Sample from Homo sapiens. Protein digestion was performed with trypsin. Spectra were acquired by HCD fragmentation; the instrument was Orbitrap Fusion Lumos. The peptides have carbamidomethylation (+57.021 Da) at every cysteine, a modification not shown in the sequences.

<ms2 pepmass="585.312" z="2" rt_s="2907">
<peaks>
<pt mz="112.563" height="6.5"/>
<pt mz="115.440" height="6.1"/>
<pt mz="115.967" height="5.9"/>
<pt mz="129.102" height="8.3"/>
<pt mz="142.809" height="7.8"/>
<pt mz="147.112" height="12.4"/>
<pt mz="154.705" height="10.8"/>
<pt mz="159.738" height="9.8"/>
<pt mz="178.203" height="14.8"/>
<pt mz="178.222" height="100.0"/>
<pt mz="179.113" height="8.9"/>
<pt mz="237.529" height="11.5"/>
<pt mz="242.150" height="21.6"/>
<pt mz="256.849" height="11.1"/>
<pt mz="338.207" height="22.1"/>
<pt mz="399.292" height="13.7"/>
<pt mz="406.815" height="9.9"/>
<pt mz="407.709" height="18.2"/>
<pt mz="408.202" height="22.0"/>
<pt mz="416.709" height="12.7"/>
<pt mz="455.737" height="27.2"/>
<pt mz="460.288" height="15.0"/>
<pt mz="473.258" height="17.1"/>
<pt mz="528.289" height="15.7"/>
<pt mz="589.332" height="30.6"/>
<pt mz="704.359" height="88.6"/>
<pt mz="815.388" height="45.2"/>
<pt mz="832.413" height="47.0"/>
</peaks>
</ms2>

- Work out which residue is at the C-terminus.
  Lysine, K.

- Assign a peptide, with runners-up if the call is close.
  1. [-17.0265]-QLLQDEK[+114.0429]AK: 95%

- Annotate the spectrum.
  129.102 y1-H2O
147.112 y1
242.150 internal-LQ
338.207 b3
407.709 y6-H2O(2+)
408.202 y6-NH3(2+)
416.709 y6(2+)
460.288 y3
473.258 y7(2+)
589.332 y4
704.359 y5
815.388 y6-NH3
832.413 y6

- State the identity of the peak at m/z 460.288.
  Ion y3 is the peak at m/z 460.288: the last 3 residues (KAK), charge 1+.

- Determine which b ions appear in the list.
  b3.

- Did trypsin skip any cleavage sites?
  Missed cleavages: none.